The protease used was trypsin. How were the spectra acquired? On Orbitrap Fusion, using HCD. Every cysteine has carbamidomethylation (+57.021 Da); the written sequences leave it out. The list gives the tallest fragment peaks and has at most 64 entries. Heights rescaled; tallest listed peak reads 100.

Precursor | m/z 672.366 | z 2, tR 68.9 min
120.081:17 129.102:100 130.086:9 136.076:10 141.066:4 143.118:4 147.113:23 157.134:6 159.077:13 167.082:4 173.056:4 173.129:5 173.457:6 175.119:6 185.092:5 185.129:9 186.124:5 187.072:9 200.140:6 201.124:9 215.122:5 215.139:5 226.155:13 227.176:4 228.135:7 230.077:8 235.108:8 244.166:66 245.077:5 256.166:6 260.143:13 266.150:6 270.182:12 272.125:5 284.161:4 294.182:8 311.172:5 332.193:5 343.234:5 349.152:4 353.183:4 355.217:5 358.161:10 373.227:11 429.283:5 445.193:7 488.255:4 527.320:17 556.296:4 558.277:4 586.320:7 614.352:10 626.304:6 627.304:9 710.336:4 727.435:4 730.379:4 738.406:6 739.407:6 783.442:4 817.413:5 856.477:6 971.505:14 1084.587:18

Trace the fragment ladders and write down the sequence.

From precursor m/z 672.366 and charge 2+, the neutral mass comes to 1342.717 Da.

Beginning at water plus a proton (19.018), read the y ions from the C-terminus:
y1 147.113: +128.095 = K
y2 244.166: +97.053 = P
y3 343.234: +99.068 = V
y5 527.320: +184.086 = maybe P + S; order not shown
y6 614.352: +87.032 = S
y7 727.435: +113.083 = L/I
y8 856.477: +129.042 = E
y9 971.505: +115.028 = maybe D
y10 1084.587: +113.082 = L/I
How far from the last y ion to MH+? 259.14 = maybe K + M; order not shown

From the N-terminus, the b series, with one proton (1.007) as its origin:
b2 260.143: +259.136 = maybe K + M; order not shown
b3 373.227: +113.084 = L/I
b4 488.255: +115.028 = maybe D
b6 730.379: +242.124 = maybe E + L/I, or K + N; order not shown
b7 817.413: +87.034 = S

Putting the steps together: <259.136>L<115.028>ELS<184.086>VPK. This is not a full sequence. L is written for L/I.

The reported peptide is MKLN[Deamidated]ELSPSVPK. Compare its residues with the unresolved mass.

MK weighs 259.135, for the gap of 259.136.
N[Deamidated] weighs 115.027, for the gap of 115.028.
PS weighs 184.085, for the gap of 184.086.
Its calculated mass is 1342.717 Da, and the precursor gives 1342.717.

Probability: 0.99
Peak identities: y1-H2O at 129.10, y1-NH3 at 130.09, y1 at 147.11, y2-H2O at 226.16, y2 at 244.17, b2 at 260.14, PSV-H2O internal at 266.15, SPS internal at 272.13, PSV internal at 284.16, y3 at 343.23, b3-H2O at 355.22, LN[Deamidated]E internal at 358.16, b3 at 373.23, N[Deamidated]ELS internal at 445.19, b4 at 488.26, y5 at 527.32, y6 at 614.35, y7 at 727.44, b6 at 730.38, b7 at 817.41, y8 at 856.48, y9 at 971.51, y10 at 1084.59